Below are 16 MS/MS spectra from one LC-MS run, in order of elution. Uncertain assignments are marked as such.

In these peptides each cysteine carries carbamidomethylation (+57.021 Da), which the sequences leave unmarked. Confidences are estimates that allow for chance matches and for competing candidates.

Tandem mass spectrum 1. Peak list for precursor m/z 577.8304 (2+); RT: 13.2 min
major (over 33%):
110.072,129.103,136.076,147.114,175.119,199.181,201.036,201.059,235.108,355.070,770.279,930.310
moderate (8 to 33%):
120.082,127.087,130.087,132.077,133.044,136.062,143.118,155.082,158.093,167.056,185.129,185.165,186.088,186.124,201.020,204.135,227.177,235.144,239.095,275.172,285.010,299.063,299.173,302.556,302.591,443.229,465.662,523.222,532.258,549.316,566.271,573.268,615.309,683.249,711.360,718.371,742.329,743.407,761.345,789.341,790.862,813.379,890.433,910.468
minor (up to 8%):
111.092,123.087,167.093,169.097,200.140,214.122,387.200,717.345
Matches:
1) LANIKPAGDAGK: 90%
Formula: C50H87N15O16; Calculated mass: 1153.6455 Da; Precursor mass error: +0.6 ppm; Share of listed intensity explained: 21%; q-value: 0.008; Organism: Tenebrio molitor
Fragment ions: 129.10 is y1-H2O+; 147.11 is y1+; 615.31 is y7+; 186.12 is y2-H2O+; 130.09 is y1-NH3+; 299.17 is b3+; 185.13 is b2+; 743.41 is y8+; 275.17 is y3+; 204.14 is y2+
Another precursor seems to contribute: LLCSCSCEK, charge 2, m/z 578.74; its peaks: 227.18 is b2+; 523.22 is y4+; 683.25 is y5+; 770.28 is y6+; 930.31 is y7+

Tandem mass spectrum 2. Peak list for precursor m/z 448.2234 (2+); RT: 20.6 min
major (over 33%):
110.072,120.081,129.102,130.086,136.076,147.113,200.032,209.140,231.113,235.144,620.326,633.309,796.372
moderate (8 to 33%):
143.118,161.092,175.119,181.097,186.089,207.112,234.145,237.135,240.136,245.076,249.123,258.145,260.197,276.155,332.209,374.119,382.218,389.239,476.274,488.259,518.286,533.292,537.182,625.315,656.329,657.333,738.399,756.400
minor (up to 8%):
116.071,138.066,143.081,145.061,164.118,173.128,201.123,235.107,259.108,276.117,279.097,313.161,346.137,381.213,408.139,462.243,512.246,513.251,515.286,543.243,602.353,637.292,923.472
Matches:
1) VYDEEIK: 98%
Formula: C40H62N8O15; Calculated mass: 894.4335 Da; Precursor mass error: -1.4 ppm; Share of listed intensity explained: 36%; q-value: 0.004; Organism: Tenebrio molitor
Fragment ions: 136.08 is imm. Y; 129.10 is y1-H2O+; 633.31 is y5+; 147.11 is y1+; 235.14 is a2+; 130.09 is y1-NH3+; 796.37 is y6+; 374.12 is int. DEE; 260.20 is y2+; 537.18 is int. YDEE; 518.29 is y4+; 389.24 is y3+; 408.14 is int. YDE

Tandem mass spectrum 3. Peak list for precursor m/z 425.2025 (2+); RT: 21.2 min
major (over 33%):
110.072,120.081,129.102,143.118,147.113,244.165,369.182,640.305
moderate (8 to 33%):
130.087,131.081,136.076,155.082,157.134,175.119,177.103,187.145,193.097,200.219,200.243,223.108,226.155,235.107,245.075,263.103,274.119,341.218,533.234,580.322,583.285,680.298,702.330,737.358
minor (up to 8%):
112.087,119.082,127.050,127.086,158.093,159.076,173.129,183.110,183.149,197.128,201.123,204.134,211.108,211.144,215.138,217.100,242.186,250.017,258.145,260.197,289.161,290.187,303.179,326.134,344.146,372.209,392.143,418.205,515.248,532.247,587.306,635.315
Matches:
1) FDEVDPK: 80%
2) another sequence or form: 20%
Fragment ions: 120.08 is imm. F; 244.17 is y2+; 129.10 is y1-H2O+; 147.11 is y1+; 130.09 is y1-NH3+; 263.10 is b2+; 235.11 is a2+; 226.16 is y2-H2O+; 702.33 is y6+; 587.31 is y5+; 392.14 is b3+; 326.13 is int. DEV-H2O; 344.15 is int. DEV

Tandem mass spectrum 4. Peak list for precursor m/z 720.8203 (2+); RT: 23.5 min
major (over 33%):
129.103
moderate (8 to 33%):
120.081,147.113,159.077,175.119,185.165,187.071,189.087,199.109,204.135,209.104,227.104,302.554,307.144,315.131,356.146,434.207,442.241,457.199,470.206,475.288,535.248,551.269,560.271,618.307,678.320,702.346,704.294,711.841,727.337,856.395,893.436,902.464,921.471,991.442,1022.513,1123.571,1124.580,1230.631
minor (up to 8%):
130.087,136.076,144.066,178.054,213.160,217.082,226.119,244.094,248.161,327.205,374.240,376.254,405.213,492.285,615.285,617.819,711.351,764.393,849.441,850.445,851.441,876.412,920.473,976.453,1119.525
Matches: unidentified

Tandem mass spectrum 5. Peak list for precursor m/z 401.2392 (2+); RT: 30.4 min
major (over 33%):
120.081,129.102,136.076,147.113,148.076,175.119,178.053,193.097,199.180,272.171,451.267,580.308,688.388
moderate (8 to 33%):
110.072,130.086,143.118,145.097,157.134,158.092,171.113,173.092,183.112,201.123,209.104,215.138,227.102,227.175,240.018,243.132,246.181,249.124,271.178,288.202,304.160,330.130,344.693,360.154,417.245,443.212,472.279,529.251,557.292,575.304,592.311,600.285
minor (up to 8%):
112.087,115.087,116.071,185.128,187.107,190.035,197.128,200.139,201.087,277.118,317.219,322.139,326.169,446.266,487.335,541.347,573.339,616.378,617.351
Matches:
1) LLEEAVK: 90%
Formula: C36H64N8O12; Calculated mass: 800.4644 Da; Precursor mass error: -0.7 ppm; Share of listed intensity explained: 22%; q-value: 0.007
Fragment ions: 129.10 is y1-H2O+; 147.11 is y1+; 688.39 is y6+; 199.18 is a2+; 130.09 is y1-NH3+; 575.30 is y5+; 246.18 is y2+; 227.18 is b2+; 344.69 is y6++; 557.29 is y5-H2O+; 317.22 is y3+

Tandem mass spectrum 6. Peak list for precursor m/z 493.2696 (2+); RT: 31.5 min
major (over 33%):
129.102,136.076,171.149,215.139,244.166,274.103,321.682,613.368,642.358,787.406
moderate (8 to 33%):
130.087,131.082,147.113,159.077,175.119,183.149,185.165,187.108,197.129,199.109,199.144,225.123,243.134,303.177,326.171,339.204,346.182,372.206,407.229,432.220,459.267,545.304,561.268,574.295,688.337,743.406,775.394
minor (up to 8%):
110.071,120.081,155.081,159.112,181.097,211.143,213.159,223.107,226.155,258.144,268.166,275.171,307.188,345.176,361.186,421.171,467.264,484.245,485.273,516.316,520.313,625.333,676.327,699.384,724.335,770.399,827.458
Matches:
1) ELTPIEQR: 95%
Formula: C42H72N12O15; Calculated mass: 984.5240 Da; Precursor mass error: +0.6 ppm; Share of listed intensity explained: 33%; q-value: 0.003; Organism: Tenebrio molitor
Fragment ions: 642.36 is y5+; 321.68 is y5++; 215.14 is a2+; 432.22 is y3+; 303.18 is y2+; 545.30 is y4+; 743.41 is y6+; 243.13 is b2+; 175.12 is y1+; 326.17 is b3-H2O+; 225.12 is b2-H2O+; 372.21 is y6++; 625.33 is y5-NH3+

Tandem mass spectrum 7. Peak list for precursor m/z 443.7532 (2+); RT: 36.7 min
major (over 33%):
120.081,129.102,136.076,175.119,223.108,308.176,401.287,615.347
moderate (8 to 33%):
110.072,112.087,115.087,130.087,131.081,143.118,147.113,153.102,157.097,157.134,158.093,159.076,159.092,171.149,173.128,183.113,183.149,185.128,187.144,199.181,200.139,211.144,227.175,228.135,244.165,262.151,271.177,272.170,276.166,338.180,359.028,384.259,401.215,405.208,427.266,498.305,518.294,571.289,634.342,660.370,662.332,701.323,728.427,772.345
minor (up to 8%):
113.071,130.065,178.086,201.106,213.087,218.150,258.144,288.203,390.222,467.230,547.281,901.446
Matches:
1) SALPIETR: 95%
Formula: C38H67N11O13; Calculated mass: 885.4920 Da; Precursor mass error: -0.2 ppm; Share of listed intensity explained: 31%; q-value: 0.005; Organism: Tenebrio molitor
Fragment ions: 615.35 is y5+; 175.12 is y1+; 308.18 is y5++; 159.08 is b2+; 276.17 is y2+; 518.29 is y4+; 131.08 is a2+; 158.09 is y1-NH3+; 405.21 is y3+; 244.17 is a3+; 728.43 is y6+; 112.09 is imm. R-NH3

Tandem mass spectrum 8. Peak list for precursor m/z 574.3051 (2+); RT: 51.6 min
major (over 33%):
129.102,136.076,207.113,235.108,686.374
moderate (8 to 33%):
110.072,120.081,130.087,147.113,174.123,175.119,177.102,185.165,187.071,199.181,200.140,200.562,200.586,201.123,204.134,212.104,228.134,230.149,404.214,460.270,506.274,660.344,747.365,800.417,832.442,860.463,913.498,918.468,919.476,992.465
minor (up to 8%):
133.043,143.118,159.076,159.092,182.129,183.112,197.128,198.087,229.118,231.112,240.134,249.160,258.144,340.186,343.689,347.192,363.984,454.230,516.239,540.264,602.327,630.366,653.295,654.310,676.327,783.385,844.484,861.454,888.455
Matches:
1) AYINPELAEK: 95%
Formula: C52H82N12O17; Calculated mass: 1146.5921 Da; Precursor mass error: +3.1 ppm; Share of listed intensity explained: 47%; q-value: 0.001; Organism: Tenebrio molitor
Fragment ions: 129.10 is y1-H2O+; 207.11 is a2+; 136.08 is imm. Y; 686.37 is y6+; 235.11 is b2+; 800.42 is y7+; 147.11 is y1+; 913.50 is y8+; 130.09 is y1-NH3+; 460.27 is y4+; 258.14 is y2-H2O+; 347.19 is y3+; 340.19 is int. PEL; 343.69 is y6++; 540.26 is int. PELAE; 454.23 is int. INPE; 783.39 is y7-NH3+

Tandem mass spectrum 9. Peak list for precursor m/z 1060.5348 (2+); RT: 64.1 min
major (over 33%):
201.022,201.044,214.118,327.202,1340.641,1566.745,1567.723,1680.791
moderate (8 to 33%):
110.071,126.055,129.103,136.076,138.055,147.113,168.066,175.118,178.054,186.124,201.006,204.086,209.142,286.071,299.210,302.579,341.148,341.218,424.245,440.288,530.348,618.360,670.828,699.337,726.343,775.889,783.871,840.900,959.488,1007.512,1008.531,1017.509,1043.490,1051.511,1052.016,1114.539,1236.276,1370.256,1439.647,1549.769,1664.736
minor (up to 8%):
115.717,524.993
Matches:
1) NVLINPEPEPNEEDRINK: 99%
Formula: C90H146N26O33; Calculated mass: 2119.0546 Da; Precursor mass error: +0.2 ppm; Share of listed intensity explained: 55%; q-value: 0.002; Organism: Tenebrio molitor
Fragment ions: 327.20 is b3+; 1566.75 is y13+; 214.12 is b2+; 1340.64 is y11+; 1680.79 is y14+; 186.12 is a2+; 1017.51 is y8+; 1114.54 is y9+; 440.29 is b4+; 783.87 is y13++; 129.10 is y1-H2O+; 341.22 is int. LIN; 299.21 is a3+; 1052.02 is p-NH3++; 530.35 is y4+; 840.90 is y14++; 726.34 is y12-H2O++; 670.83 is y11++; 1051.51 is p-H2O++; 341.15 is int. NPE; 147.11 is y1+

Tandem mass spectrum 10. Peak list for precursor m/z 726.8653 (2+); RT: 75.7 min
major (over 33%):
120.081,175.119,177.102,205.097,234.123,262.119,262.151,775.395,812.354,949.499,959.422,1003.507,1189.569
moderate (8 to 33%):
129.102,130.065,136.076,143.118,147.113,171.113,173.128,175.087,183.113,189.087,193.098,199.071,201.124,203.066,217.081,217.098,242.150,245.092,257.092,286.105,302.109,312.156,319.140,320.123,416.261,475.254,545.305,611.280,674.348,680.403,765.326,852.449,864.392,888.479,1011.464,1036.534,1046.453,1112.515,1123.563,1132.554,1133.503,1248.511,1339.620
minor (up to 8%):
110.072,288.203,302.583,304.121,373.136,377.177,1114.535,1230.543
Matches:
1) ISESSPGDFSLSVK: 99%
Formula: C63H101N15O24; Calculated mass: 1451.7144 Da; Precursor mass error: +1.1 ppm; Share of listed intensity explained: 25%; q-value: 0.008; Organism: Tenebrio molitor
Fragment ions: 120.08 is imm. F; 949.50 is y9+; 201.12 is b2+; 129.10 is y1-H2O+; 1123.56 is y11+; 183.11 is b2-H2O+; 475.25 is y9++; 312.16 is b3-H2O+; 173.13 is a2+; 320.12 is int. GDF; 1036.53 is y10+; 147.11 is y1+; 680.40 is y6+; 852.45 is y8+
Another precursor seems to contribute: NFGEDLTEEQLR, charge 2, m/z 725.85; its peaks: 175.12 is y1+; 262.12 is b2+; 288.20 is y2+; 319.14 is b3+; 416.26 is y3+; 545.31 is y4+; 674.35 is y5+; 775.40 is y6+; 888.48 is y7+; 1003.51 is y8+; 1132.55 is y9+; 1189.57 is y10+

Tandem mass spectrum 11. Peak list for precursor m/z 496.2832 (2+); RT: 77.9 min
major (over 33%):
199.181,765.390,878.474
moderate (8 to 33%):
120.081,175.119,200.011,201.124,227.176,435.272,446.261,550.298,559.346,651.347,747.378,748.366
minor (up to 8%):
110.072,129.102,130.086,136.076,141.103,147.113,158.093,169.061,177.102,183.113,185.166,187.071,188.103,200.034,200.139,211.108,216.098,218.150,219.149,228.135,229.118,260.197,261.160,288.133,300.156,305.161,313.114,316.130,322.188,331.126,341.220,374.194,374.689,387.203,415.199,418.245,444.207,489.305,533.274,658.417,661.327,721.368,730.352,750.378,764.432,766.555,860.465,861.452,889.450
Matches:
1) ILNTDLFR: 99%
Formula: C45H74N12O13; Calculated mass: 990.5498 Da; Precursor mass error: +2.0 ppm; Share of listed intensity explained: 78%; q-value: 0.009; Organism: Tenebrio molitor
Fragment ions: 765.39 is y6+; 199.18 is a2+; 878.47 is y7+; 435.27 is y3+; 651.35 is y5+; 748.37 is y6-NH3+; 120.08 is imm. F; 227.18 is b2+; 175.12 is y1+; 550.30 is y4+; 201.12 is int. DL-CO; 747.38 is y6-H2O+; 861.45 is y7-NH3+; 216.10 is int. NT; 305.16 is y2-NH3+; 322.19 is y2+; 228.14 is int. LN; 331.13 is int. NTD; 444.21 is int. LNTD; 374.69 is y6-NH3++; 374.19 is y6-H2O++; 533.27 is y4-NH3+; 158.09 is y1-NH3+; 860.47 is y7-H2O+; 418.25 is y3-NH3+; 229.12 is int. DL; 200.14 is int. LN-CO; 341.22 is b3+; 313.11 is int. NTD-H2O; 188.10 is int. NT-CO; 261.16 is int. LF

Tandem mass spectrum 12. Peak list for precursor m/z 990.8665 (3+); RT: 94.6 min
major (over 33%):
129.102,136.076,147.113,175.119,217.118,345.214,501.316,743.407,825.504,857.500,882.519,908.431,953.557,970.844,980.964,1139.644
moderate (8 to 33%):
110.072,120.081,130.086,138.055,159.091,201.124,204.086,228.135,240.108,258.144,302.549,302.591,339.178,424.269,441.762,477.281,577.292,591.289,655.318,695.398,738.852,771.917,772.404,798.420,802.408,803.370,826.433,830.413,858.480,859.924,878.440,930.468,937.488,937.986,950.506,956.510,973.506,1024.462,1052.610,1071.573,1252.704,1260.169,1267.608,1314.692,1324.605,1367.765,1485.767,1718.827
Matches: unassigned

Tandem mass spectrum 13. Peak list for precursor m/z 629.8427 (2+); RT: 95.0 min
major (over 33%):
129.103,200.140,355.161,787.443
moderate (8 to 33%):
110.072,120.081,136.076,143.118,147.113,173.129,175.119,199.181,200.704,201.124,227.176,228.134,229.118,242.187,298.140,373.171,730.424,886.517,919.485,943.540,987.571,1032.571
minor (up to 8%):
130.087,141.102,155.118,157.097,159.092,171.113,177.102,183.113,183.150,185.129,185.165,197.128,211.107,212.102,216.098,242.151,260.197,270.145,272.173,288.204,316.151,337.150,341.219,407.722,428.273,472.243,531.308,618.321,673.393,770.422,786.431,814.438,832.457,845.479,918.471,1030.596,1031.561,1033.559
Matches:
1) VSGEVGGRWRR: 60%
2) VSEGVGGRWRR: 5%
3) another sequence or form: 35%
Fragment ions (best match): 787.44 is y6+; 355.16 is b4-H2O+; 175.12 is y1+; 730.42 is y5+; 373.17 is b4+; 886.52 is y7+; 159.09 is imm. W; 770.42 is y6-NH3+; 673.39 is y4+; 472.24 is b5+

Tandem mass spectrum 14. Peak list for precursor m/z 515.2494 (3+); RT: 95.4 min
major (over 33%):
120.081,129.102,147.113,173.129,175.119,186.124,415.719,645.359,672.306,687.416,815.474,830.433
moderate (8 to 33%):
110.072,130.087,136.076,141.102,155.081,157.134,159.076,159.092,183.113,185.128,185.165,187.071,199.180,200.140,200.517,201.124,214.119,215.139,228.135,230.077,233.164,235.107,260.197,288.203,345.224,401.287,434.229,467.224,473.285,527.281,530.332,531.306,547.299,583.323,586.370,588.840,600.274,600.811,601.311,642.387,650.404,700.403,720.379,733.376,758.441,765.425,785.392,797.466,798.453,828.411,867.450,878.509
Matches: no reliable match

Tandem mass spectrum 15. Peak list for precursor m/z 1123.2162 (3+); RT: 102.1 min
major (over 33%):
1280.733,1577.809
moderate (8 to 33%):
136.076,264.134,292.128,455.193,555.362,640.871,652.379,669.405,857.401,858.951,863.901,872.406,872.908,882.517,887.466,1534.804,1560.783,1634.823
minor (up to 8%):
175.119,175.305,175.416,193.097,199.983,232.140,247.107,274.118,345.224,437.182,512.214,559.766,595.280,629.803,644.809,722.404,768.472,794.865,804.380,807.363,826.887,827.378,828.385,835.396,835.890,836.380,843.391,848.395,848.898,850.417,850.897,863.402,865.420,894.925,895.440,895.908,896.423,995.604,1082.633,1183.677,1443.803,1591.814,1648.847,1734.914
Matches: no peptide assigned

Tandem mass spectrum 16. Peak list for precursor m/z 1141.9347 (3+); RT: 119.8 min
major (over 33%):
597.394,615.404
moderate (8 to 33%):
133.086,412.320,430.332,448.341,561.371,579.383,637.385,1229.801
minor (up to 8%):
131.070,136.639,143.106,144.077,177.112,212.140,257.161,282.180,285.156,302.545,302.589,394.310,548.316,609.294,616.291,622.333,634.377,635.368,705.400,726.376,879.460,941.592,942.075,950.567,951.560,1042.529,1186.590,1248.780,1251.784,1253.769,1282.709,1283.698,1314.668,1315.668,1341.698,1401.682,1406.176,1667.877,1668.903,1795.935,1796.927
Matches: unassigned

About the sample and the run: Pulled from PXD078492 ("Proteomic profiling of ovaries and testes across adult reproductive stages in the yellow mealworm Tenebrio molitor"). The material is from Tenebrio molitor. Sample details: material: ovary; time: 1 days post-eclosion. enzyme=trypsin. The peptide ions were fragmented by HCD; the mass spectrometer was Q Exactive HF.